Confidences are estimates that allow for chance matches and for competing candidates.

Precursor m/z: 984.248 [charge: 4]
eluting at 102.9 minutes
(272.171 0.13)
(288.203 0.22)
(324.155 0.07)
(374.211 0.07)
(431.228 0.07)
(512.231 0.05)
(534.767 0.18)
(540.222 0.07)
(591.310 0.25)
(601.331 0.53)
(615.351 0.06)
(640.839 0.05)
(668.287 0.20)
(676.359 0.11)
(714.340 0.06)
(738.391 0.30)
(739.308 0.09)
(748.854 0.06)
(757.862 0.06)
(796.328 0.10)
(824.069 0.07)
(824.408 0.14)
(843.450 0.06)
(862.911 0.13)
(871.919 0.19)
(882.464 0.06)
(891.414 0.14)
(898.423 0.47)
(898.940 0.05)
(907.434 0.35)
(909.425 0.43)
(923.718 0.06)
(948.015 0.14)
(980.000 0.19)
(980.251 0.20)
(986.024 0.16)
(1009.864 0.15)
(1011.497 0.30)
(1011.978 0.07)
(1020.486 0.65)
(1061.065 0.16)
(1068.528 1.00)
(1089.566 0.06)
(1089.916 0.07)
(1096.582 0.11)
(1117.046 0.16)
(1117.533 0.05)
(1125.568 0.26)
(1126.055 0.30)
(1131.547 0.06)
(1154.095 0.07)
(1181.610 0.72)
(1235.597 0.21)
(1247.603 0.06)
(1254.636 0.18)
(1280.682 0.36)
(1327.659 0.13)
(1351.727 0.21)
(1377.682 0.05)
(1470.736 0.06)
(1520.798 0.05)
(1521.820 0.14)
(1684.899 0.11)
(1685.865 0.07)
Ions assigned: 288.203 = y2, 601.331 = y5, 738.391 = y6, 898.423 = y7, 1011.497 = y8, 1068.528 = y9, 534.767 = y9++, 1181.610 = y10, 591.310 = y10++, 1280.682 = y11, 640.839 = y11++, 1351.727 = y12, 676.359 = y12++, 1521.820 = y14, 1684.899 = y15, 948.015 = y17++, 1061.065 = y19++, 1096.582 = y20++, 1154.095 = y21++, 1089.566 = y32+++, 923.718 = y35++++, 540.222 = b4, 668.287 = b5, 909.425 = b8, 714.340 = b14++, 757.862 = b15++, 871.919 = b17++, 907.434 = b18++, 1020.486 = b20++, 1235.597 = b24++, 824.069 = b24+++, 1327.659 = b26++, 891.414 = b8-H2O, 748.854 = b15-H2O++, 862.911 = b17-H2O++, 1011.978 = b20-NH3++, 1117.046 = b22-NH3++, 512.231 = a4, 980.000 = precursor-NH3++++, 324.155 = internal PEP, 374.211 = internal PIY, 431.228 = internal PIYG, 615.351 = internal PIYGLA, 824.408 = b24+++ 13C, 980.251 = precursor-NH3++++ 13C
Best candidate: EIC(cam)HQAGIPVAGGHSIDAPEPIYGLAVIGLC(cam)HPSELR (99%)
Mods: carbamidomethylation on C3 and carbamidomethylation on C31; Backbone bonds with an ion: 22 of 36; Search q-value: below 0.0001; Species: Paracoccus denitrificans; Precursor neutral mass: 3932.963 Da

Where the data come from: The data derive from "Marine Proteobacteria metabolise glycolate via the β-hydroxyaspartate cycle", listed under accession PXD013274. Organism(s): Paracoccus denitrificans PD1222. Conditions of this sample: strain: PD1222; material: cells; time: mid-exponential phase; extract: SDS lysate, tryptic peptides (SP3). Digestion: trypsin. Acquired on Q Exactive.